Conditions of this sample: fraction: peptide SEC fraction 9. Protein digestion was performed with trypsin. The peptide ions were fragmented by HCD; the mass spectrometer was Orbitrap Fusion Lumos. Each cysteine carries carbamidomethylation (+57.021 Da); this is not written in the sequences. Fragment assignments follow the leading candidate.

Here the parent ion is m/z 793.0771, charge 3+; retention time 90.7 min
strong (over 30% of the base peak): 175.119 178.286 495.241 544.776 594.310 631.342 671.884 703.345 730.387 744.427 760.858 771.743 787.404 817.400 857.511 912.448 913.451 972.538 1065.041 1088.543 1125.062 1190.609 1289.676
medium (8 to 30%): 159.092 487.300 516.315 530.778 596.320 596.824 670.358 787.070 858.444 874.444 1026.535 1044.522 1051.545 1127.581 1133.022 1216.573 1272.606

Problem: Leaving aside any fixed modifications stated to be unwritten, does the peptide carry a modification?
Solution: Yes, list oxidation on M2 and dioxidation on W11.

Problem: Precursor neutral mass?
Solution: Mass (neutral) 2376.209 Da, computed as (m/z − 1.00728) × 3.

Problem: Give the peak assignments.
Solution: y1 +R = 175.119 | y4 +EVI = 516.315 | y5 +D = 631.342 | y6 +L = 744.427 | y7 +I = 857.511 | y8 +D = 972.538 | y9 +W[+31.9898] = 1190.609 | y10 +V = 1289.676 | y17++ = 1051.545 | y18++ +M[+15.9949] = 1125.062 | b8++ = 495.241 | b9 +V = 1088.543 | b9++ = 544.776 | b10++ +V = 594.310 | b11++ +W[+31.9898] = 703.345 | b12++ +D = 760.858 | b13++ +I = 817.400 | parent-CH4SO+++ = 771.743 | parent-H2O+++ = 787.070 | parent-NH3+++ = 787.404 | imm(W) = 159.092

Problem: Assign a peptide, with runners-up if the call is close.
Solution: KM[+15.9949]VEREEAVVW[+31.9898]DILDEVIR
Probability correct: 90%
Lower-ranked matches: none

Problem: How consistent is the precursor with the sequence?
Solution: Theoretical m/z = 793.0738, thus error = +4.2 ppm.